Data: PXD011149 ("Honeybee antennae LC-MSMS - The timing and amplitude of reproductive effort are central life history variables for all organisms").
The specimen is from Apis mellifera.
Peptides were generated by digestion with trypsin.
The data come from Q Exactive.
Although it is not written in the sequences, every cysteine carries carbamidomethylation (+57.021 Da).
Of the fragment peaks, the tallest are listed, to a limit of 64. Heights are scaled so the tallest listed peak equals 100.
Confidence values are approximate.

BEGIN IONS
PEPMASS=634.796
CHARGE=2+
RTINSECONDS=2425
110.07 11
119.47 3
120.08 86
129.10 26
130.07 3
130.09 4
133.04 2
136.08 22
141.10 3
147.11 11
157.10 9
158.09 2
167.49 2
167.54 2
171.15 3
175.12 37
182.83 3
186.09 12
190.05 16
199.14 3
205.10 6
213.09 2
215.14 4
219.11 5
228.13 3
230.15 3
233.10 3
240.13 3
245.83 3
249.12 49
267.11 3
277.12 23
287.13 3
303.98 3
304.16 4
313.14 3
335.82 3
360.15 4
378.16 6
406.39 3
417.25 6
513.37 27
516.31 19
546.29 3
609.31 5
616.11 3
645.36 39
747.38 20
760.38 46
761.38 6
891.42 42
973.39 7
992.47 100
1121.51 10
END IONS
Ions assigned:
175.12,y1
304.16,y2
417.25,y3
516.31,y4
645.36,y5
760.38,y6
891.42,y7
992.47,y8
1121.51,y9
277.12,b2
378.16,b3
158.09,y1-NH3
287.13,y2-NH3
360.15,b3-H2O
249.12,a2
205.10,internal-TM-CO
233.10,internal-TM
120.08,imm. F
Likeliest peptide: FETMDEVIER (99%)
Modified residues: none
Elemental formula: C54H85N13O20S
Matched intensity: 67%
Backbone bonds with an ion: 9 of 9
From protein: Retinal dehydrogenase 1 (LOC408559, A0A7M7TEV4)
Species: Apis mellifera